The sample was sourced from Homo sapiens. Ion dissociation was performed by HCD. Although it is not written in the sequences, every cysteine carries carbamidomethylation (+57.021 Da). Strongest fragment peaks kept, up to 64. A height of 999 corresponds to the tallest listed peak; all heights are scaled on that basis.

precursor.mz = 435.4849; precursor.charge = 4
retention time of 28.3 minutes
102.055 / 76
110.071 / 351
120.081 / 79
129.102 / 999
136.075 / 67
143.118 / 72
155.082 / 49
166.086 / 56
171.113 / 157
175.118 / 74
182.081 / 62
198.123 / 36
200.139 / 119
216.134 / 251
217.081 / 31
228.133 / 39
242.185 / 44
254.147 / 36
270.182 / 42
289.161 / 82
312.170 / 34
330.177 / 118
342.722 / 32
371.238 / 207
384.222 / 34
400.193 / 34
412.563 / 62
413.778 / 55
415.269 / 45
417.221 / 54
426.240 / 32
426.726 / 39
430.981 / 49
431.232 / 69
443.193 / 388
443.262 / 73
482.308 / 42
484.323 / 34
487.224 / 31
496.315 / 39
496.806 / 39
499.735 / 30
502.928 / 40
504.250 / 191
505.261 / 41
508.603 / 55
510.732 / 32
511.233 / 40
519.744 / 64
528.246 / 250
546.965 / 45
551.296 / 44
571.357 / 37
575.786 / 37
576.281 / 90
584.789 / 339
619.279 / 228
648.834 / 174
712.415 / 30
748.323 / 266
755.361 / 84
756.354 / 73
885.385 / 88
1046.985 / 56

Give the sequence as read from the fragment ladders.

In neutral form, the 4+ precursor at m/z 435.4849 has a mass of 1737.910 Da.

y series, reading in from the C-terminus, initial value water plus a proton (19.018):
y1 175.118: +156.100 = R
y2 289.161: +114.043 = N
y3 417.221: +128.060 = Q
y4 504.250: +87.029 = S
y5 619.279: +115.029 = D
y6 748.323: +129.044 = E
y7 885.385: +137.062 = H
Delta mass, final y ion to intact peptide (MH+): 853.53 = a stretch of undetermined residues

b ions: N-terminus first, starting mass one proton (1.007):
b2 216.134: +215.127 = a mass that would fit K + S
b3 330.177: +114.043 = N
b4 443.262: +113.085 = L/I
b5 571.357: +128.095 = K

b 571.357 plus y 885.385 differs from the neutral mass plus two protons by 283.18 = a stretch of undetermined residues

The steps fix (215.127 Da)NLK(283.18 Da)HEDSQNR, where a mass stands for residues that they leave open. Any L could be I.

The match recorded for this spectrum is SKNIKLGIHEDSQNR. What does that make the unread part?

215.127 Da is SK, whose residues add up to 215.127.
283.18 Da is LGI, whose residues add up to 283.190.
Its calculated mass is 1737.912 Da, and the precursor gives 1737.910.

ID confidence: 0.99
Fragment assignments:
443.193 y7++
110.071 imm. H
584.789 y10++
748.323 y6
216.134 b2
528.246 y9++
619.279 y5
371.238 b7++
504.250 y4
648.834 y11++
171.113 internal LG
200.139 internal NI-CO
330.177 b3
576.281 y10-NH3++
885.385 y7
289.161 y2
102.055 imm. E
175.118 y1
443.262 b4
143.118 internal LG-CO
431.232 parent-NH3++++
412.563 b11+++
508.603 y13+++
417.221 y3
430.981 parent-H2O++++
415.269 a4
242.185 internal IK
551.296 y14+++
228.133 internal NI
571.357 b5
575.786 y10-H2O++
198.123 b2-H2O
312.170 b3-H2O
400.193 y3-NH3
484.323 internal KNIK
426.240 b4-NH3
342.722 b6++
487.224 y4-NH3
499.735 y8++